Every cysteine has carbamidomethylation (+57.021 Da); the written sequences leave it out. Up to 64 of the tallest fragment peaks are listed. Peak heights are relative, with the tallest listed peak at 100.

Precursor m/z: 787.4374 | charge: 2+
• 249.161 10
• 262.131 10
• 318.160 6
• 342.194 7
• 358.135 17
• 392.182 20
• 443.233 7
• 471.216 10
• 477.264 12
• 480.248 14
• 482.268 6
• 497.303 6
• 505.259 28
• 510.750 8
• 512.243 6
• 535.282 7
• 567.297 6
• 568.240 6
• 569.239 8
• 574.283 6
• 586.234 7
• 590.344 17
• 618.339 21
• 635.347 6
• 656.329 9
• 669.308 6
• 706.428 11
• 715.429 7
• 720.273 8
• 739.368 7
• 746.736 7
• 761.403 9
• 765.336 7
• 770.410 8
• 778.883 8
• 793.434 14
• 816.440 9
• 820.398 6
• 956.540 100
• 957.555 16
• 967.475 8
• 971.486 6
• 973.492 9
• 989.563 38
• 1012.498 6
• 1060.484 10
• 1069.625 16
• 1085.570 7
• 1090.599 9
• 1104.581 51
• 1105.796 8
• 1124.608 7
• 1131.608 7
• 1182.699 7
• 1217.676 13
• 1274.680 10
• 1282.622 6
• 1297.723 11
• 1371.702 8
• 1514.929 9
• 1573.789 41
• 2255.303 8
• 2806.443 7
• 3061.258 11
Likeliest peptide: YLDLIPTDAVIAAAK
Match probability: 90%
Mods: none
Formula: C73H120N16O22
Calculated monoisotopic mass: 1572.8763 Da
Precursor mass error: -10.2 ppm
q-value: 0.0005
Ions assigned:
956.540,y10
1069.625,y11
1182.699,y12
1297.723,y13
392.182,b3
505.259,b4
618.339,b5
816.440,b7
249.161,a2
477.264,a4
590.344,a5
342.194,LDL internal
957.555,y10 M+1
Likely also present: DANGIDPVSLIAFDK (2+), giving b4 358.135, b5 471.216, y4 480.248, b6 586.234, y7 793.434, y9 989.563, y10 1104.581, y11 1217.676, y12 1274.680

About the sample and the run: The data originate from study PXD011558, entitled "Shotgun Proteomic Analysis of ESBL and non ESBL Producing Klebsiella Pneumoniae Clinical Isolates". The sample was taken from Klebsiella pneumoniae subsp. pneumoniae KP5-1. The proteins underwent trypsin digestion. Which instrument? TripleTOF 5600.